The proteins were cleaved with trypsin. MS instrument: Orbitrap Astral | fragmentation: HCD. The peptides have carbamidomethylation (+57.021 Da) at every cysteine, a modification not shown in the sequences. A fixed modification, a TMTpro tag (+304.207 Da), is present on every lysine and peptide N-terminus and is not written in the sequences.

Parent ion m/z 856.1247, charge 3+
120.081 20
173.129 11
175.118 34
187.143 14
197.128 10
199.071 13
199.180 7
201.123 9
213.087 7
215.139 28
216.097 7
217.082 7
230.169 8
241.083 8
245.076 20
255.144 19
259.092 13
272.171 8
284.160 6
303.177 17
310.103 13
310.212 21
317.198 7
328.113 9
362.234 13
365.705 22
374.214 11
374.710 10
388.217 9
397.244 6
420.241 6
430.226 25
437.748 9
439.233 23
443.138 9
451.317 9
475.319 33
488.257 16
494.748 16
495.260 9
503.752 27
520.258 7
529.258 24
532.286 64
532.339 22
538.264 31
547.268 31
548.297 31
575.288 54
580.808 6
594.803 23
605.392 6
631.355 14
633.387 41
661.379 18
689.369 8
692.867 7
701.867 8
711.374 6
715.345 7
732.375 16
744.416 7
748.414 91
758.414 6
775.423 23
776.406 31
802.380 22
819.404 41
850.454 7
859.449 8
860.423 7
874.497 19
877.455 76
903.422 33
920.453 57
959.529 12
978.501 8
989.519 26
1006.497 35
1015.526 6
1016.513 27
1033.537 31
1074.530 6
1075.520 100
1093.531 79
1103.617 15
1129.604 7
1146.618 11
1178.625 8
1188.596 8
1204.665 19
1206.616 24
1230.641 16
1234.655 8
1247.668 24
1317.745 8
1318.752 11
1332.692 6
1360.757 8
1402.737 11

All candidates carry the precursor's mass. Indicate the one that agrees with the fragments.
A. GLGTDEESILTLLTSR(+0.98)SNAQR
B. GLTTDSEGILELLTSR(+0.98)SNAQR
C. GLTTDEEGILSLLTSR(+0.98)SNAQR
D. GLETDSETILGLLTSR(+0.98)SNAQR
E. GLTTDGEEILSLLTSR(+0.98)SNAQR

GLGTDEESILTLLTSR(+0.98)SNAQR, option A.

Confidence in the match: good, 90%
Ions assigned: 173.129 internal-SI-CO, 175.118 y1, 187.143 internal-LT-CO, 197.128 internal-LT-H2O, 199.071 internal-TD-H2O, 201.123 internal-SI, 215.139 internal-LT, 217.082 internal-TD, 241.083 internal-EE-H2O, 245.076 internal-DE, 259.092 internal-EE, 303.177 y2, 362.234 b1, 374.214 y3, 475.319 b2, 488.257 y4, 532.339 b3, 575.288 y5, 605.392 a4, 633.387 b4, 715.345 y6-NH3, 732.375 y6, 748.414 b5, 802.380 y7-NH3, 819.404 y7, 850.454 precursor-NH3^3, 859.449 b6-H2O, 877.455 b6, 903.422 y8-NH3, 920.453 y8, 978.501 a7, 1006.497 b7, 1015.526 y9-H2O, 1016.513 y9-NH3, 1033.537 y9, 1075.520 b8-H2O, 1093.531 b8, 1129.604 y10-NH3, 1146.618 y10, 1178.625 a9, 1188.596 b9-H2O, 1206.616 b9, 1230.641 y11-NH3, 1247.668 y11, 1360.757 y12, 1402.737 b11-H2O